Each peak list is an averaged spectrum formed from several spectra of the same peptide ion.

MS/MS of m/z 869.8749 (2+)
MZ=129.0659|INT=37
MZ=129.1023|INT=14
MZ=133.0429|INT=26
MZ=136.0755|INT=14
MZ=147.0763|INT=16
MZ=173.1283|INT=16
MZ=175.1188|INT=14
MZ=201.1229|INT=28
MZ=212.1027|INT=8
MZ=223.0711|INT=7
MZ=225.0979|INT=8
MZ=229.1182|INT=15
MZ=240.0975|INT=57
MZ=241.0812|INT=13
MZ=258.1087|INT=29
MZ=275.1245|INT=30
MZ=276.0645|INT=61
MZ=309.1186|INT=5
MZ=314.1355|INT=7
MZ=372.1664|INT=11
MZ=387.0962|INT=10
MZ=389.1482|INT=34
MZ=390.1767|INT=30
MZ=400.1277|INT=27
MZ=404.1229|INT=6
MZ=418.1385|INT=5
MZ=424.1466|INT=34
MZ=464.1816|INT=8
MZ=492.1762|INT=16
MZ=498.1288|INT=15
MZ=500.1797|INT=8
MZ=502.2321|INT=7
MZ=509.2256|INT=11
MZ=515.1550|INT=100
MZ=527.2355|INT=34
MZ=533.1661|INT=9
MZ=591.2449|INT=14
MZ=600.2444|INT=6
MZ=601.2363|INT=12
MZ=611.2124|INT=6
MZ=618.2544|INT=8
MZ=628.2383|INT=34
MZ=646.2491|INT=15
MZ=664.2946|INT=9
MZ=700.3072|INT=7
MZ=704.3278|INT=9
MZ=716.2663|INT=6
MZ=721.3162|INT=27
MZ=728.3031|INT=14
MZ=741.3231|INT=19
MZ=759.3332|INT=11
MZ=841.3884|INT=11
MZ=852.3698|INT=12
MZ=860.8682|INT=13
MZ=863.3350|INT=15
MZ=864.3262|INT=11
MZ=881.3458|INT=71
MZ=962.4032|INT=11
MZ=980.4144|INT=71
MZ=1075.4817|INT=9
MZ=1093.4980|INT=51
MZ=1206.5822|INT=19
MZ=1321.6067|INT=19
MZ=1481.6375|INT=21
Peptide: EQC(cam)DLLVC(cam)GHHHSF
Estimated confidence: very strong, 99%
Modifications: carbamidomethylation on C3 and carbamidomethylation on C8; Molecular formula: C73H107N23O23S2; Protein's organism: Escherichia coli; Stretches of unproven order: E1-Q2, H12-F14
Assignments: 133.04 Imm-C(cam), 201.12 int. DL-CO, 225.10 int. HS, 229.12 int. DL, 240.10 b2-H2O, 241.08 b2-NH3, 258.11 b2, 275.12 int. HH, 276.06 int. C(cam)D, 372.17 y3-H2O, 389.15 int. C(cam)DL, 390.18 y3, 400.13 b3-H2O, 404.12 int. QC(cam)D, 418.14 b3, 492.18 int. C(cam)GHH, 502.23 int. C(cam)DLL, 509.23 y4-H2O, 515.16 b4-H2O, 527.24 y4, 533.17 b4, 618.25 a5, 628.24 b5-H2O, 646.25 b5, 664.29 y5, 721.32 y6, 741.32 y12++, 759.33 b6, 860.87 precursor-H2O++, 863.34 y7-H2O, 864.33 y7-H2O iso1, 881.35 y7, 962.40 y8-H2O, 980.41 y8, 1093.50 y9, 1206.58 y10, 1321.61 y11, 1481.64 y12

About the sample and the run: Species sampled: Escherichia coli. Note that fragmentation was by HCD.